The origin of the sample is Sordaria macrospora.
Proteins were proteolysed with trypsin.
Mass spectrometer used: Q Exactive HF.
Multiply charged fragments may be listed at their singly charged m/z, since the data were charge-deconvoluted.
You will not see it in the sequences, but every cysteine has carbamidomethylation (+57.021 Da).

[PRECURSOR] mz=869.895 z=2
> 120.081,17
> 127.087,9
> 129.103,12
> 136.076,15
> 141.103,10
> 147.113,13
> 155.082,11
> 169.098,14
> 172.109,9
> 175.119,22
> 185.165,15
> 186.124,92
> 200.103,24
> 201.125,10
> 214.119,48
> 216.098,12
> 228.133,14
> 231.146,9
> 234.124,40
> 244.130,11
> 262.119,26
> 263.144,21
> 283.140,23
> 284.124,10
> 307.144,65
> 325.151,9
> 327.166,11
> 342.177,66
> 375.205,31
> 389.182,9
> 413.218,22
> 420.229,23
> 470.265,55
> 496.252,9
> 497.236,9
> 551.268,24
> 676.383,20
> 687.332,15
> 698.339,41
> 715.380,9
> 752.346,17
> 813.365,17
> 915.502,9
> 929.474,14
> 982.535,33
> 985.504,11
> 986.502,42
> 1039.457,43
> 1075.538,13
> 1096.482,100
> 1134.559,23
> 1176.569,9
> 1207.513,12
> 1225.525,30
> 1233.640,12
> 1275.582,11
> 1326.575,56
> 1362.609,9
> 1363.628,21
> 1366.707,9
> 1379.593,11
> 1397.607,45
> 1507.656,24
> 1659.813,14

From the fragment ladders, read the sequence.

Precursor neutral mass is 1737.775 Da (m/z 869.895, charge state 2+).

The y series goes from the C-terminus, and its starting value is water plus a proton (19.018):
y1 147.113: +128.095 = K
y2 307.144: +160.031 = C(+57.02)
y3 420.229: +113.085 = L/I
y4 551.268: +131.039 = M
y5 698.339: +147.071 = F
y6 813.365: +115.026 = D
y8 1039.457: +226.092 = tentatively E + P, order unknown
y9 1096.482: +57.025 = G
y10 1225.525: +129.043 = E
y11 1326.575: +101.050 = T
y12 1397.607: +71.032 = A
The whole peptide (MH+) lies 341.18 above the last y ion, matching residues left unassigned

Stepping through the b ions from the N-terminus, beginning from a proton (1.007):
b2 214.119: +213.112 = tentatively G + R, or N + V, order unknown
b3 342.177: +128.058 = Q
b4 413.218: +71.041 = A

Reading, N- to C-terminus: [gap 213.112]QATEG[gap 226.092]DFMLCK (unresolved stretches are given as masses). Any L could be I.

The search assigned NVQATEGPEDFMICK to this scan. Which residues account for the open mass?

213.112: NV, 213.111 by calculation
226.092: PE, 226.095 by calculation
Calculated mass 1737.770 Da; observed 1737.775 Da.

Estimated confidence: 99%
Fragment assignments: immonium F = 120.081, int(GP-CO) = 127.087, y1-H2O = 129.103, y1 = 147.113, int(GP) = 155.082, int(QA-CO) = 172.109, a2 = 186.124, int(QA) = 200.103, b2 = 214.119, int(VQ) = 228.133, int(EGP) = 284.124, y2 = 307.144, b3-NH3 = 325.151, b3 = 342.177, b4 = 413.218, y3 = 420.229, b5-H2O = 496.252, b5-NH3 = 497.236, y4 = 551.268, y5 = 698.339, y6 = 813.365, y8 = 1039.457, y9 = 1096.482, y10-H2O = 1207.513, y10 = 1225.525, y11 = 1326.575, y12-H2O = 1379.593, y12 = 1397.607, y13-H2O = 1507.656